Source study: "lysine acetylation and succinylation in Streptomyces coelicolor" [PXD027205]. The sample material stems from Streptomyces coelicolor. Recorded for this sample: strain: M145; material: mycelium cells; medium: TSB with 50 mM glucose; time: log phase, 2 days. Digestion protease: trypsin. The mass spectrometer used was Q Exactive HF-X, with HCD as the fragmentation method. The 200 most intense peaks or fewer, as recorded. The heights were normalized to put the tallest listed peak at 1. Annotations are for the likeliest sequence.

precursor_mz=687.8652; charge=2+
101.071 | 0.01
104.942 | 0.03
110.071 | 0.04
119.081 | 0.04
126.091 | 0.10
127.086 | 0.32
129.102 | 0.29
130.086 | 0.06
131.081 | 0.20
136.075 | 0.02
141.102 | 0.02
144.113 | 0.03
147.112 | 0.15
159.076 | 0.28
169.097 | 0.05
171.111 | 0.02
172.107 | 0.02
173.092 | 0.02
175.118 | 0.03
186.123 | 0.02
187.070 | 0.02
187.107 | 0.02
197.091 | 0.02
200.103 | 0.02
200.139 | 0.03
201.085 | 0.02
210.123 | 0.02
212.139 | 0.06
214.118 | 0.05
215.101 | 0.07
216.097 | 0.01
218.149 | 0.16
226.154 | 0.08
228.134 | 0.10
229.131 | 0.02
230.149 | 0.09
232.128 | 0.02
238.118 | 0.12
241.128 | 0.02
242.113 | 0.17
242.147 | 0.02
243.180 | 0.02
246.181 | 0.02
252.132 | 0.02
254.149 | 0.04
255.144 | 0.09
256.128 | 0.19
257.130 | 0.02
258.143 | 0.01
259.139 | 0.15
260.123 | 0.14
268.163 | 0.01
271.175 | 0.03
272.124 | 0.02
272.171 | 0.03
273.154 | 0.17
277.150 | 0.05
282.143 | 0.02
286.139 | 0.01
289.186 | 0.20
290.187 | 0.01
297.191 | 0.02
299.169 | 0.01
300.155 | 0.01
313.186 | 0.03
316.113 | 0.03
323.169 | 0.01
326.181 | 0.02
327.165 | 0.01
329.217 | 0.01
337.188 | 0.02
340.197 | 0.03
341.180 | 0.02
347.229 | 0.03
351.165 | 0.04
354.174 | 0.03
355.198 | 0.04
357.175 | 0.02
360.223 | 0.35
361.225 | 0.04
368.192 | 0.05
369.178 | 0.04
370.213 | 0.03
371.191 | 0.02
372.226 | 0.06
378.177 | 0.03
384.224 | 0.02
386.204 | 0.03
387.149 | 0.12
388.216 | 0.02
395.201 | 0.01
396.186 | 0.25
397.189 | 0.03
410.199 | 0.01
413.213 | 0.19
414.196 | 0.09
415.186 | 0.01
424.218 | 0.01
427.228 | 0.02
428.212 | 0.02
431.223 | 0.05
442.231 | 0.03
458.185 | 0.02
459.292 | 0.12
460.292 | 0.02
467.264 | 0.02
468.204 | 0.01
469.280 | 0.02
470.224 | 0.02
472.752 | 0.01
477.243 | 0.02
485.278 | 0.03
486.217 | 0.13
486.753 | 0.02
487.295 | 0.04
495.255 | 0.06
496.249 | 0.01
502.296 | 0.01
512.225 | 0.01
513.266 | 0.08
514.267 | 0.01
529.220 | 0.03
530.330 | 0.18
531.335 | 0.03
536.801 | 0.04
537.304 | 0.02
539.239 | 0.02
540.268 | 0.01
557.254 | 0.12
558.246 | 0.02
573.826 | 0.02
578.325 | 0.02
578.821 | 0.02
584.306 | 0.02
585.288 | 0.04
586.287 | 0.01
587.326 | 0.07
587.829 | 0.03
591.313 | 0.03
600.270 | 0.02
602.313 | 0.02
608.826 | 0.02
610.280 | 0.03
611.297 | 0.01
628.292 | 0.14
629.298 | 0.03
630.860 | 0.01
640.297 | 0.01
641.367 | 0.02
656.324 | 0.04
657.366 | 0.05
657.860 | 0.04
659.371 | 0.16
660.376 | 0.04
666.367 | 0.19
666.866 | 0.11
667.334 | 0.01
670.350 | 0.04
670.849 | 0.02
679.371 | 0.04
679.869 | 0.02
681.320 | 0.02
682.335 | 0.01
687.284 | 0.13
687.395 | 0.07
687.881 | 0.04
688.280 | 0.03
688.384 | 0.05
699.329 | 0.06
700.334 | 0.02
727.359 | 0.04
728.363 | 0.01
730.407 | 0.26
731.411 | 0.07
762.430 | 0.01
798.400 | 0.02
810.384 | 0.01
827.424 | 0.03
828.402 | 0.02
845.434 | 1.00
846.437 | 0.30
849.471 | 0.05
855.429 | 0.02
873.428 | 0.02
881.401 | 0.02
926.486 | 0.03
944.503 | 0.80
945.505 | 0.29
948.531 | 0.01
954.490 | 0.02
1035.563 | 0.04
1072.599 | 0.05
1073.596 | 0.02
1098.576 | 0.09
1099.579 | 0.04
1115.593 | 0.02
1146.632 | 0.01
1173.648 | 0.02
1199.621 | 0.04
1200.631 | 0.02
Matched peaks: -
Leading candidate: unassigned
Neutral mass: 1373.716 Da